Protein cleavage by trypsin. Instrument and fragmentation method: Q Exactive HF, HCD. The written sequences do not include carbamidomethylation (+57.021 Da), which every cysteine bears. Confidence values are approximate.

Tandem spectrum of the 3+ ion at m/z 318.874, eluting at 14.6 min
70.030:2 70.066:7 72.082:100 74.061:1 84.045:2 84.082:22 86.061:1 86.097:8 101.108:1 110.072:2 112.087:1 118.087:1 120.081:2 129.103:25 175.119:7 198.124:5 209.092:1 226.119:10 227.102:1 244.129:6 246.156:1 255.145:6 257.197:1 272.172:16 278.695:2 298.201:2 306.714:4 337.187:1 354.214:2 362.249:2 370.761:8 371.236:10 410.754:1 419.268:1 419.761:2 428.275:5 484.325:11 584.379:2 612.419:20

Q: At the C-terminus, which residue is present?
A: Arginine, i.e. R.

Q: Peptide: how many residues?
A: It has 8 residues.

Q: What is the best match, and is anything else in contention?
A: VDKKIVPR (near certain, 99%)

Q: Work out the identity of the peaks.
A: 175.119 y(1); 272.172 y(2); 484.325 y(4); 612.419 y(5); 306.714 y(5)^2+; 370.761 y(6)^2+; 428.275 y(7)^2+; 584.379 b(5); 255.145 y(2)-17; 354.214 y(3)-17; 298.201 y(5)-17^2+; 362.249 y(6)-17^2+; 419.268 y(7)-18^2+; 419.761 y(7)-17^2+; 244.129 internal DK; 257.197 internal KK; 70.066 imm. P; 72.082 imm. V; 84.082 imm. K-17; 86.097 imm. L/I; 101.108 imm. K; 112.087 imm. R-17

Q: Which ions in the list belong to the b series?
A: b5.

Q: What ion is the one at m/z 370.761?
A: The annotation at m/z 370.761 is y(6)^2+, which stands for the last 6 residues (KKIVPR), charge 2+.

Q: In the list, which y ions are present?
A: y1, y2, y4, y5, y6 and y7.

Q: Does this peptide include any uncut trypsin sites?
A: 2, C-terminal to K3 and K4.